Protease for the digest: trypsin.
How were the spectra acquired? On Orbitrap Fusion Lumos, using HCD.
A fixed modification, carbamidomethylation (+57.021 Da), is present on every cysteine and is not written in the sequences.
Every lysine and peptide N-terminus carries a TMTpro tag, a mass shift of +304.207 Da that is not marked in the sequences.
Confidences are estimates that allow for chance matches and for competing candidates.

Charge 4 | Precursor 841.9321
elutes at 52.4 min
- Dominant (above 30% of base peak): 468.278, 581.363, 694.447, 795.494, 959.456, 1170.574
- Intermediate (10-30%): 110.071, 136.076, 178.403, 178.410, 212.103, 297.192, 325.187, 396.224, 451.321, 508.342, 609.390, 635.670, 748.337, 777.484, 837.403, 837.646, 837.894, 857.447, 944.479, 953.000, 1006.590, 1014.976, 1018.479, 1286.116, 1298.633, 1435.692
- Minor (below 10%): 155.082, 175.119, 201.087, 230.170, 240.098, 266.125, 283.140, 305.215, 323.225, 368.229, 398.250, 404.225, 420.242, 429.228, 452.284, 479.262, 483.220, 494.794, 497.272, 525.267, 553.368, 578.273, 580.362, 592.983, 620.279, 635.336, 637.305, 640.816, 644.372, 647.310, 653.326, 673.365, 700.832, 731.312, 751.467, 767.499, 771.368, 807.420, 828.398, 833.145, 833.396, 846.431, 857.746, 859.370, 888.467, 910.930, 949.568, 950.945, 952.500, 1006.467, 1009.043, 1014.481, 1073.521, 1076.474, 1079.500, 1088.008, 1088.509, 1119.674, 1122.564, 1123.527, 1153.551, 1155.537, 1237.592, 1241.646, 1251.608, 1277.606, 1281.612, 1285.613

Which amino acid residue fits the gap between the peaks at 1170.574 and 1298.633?
That is a gap of 128.059, so it matches glutamine (Q) (residue mass 128.059).

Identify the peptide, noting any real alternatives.
YILTPGGLAEQPGQAEHQPESPLNETQR [high, 99%]

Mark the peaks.
175.119 -> y(1) | 404.225 -> y(3) | 647.310 -> y(5) | 857.447 -> y(7) | 429.228 -> y(7)++ | 944.479 -> y(8) | 1073.521 -> y(9) | 1170.574 -> y(10) | 1298.633 -> y(11) | 1435.692 -> y(12) | 910.930 -> y(16)++ | 959.456 -> y(17)++ | 1088.008 -> y(19)++ | 1123.527 -> y(20)++ | 1285.613 -> y(24)++ | 468.278 -> b(1) | 581.363 -> b(2) | 694.447 -> b(3) | 795.494 -> b(4) | 949.568 -> b(6) | 1006.590 -> b(7) | 1119.674 -> b(8) | 1153.551 -> y(10)-NH3 | 1281.612 -> y(11)-NH3 | 640.816 -> y(11)-H2O++ | 950.945 -> y(17)-NH3++ | 1014.481 -> y(18)-H2O++ | 1014.976 -> y(18)-NH3++ | 1079.500 -> y(19)-NH3++ | 777.484 -> b(4)-H2O | 553.368 -> a(2) | 767.499 -> a(4) | 155.082 -> internal PG | 201.087 -> internal AE | 212.103 -> internal PGG | 266.125 -> internal HQ | 283.140 -> internal QPG | 325.187 -> internal PLN | 396.224 -> internal PGGLA | 483.220 -> internal PGQAE | 525.267 -> internal PGGLAE | 620.279 -> internal PGQAEH | 110.071 -> imm H | 136.076 -> imm Y | 305.215 -> cleaved tag | 1088.509 -> y(19)++ M+1

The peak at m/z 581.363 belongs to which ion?
mz=581.363; ion=b(2); description=the first 2 residues (YI), charge 1+

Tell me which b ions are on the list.
b1, b2, b3, b4, b6, b7 and b8.